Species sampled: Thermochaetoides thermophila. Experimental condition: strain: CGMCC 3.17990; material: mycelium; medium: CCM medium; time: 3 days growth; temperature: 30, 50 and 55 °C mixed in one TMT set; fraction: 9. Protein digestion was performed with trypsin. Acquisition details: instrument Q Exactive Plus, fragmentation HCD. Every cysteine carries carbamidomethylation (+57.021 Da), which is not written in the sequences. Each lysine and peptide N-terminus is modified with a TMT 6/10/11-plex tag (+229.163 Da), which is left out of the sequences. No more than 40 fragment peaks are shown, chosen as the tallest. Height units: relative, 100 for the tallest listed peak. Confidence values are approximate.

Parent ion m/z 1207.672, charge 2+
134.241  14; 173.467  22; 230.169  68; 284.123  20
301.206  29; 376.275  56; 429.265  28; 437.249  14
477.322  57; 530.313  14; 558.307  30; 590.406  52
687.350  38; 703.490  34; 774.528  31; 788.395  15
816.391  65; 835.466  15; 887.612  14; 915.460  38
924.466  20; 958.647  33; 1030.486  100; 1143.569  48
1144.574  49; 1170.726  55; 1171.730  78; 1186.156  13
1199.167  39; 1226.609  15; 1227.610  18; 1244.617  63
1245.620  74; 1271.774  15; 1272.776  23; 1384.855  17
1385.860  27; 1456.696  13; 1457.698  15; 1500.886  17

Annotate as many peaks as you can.
y1 +K = 376.28, y2 +T = 477.32, y3 +L = 590.41, y4 +L = 703.49, y5 +A = 774.53, y6 +L = 887.61, y7 +A = 958.65, y9 +PD = 1170.73, y10 +T = 1271.77, y11 +L = 1384.86, b1 +A = 301.21, b2 +Q = 429.27, b3 +E = 558.31, b4 +E = 687.35, b5 +E = 816.39, b6 +V = 915.46, b7 +D = 1030.49, b8 +L = 1143.57, b9 +T = 1244.62, b11 +PD = 1456.70, b9-H2O = 1226.61, a3 = 530.31, a5 = 788.40, precursor-NH3++ = 1199.17, int(PDA) = 284.12, intact tag = 230.17, b8 isotope = 1144.57, y9 isotope = 1171.73, b9-H2O isotope = 1227.61, b9 isotope = 1245.62, y11 isotope = 1385.86, b11 isotope = 1457.70

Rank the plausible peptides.
AQEEEVDLTPDALALLTK (prob. 0.99)

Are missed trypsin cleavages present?
It has none.

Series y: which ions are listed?
y1, y2, y3, y4, y5, y6, y7, y9, y10 and y11.

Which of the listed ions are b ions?
b1, b2, b3, b4, b5, b6, b7, b8, b9 and b11.

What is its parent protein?
RuvB-like helicase (CTHT_0006170, G0RYC2, Chaetomium thermophilum), residues 374 to 391.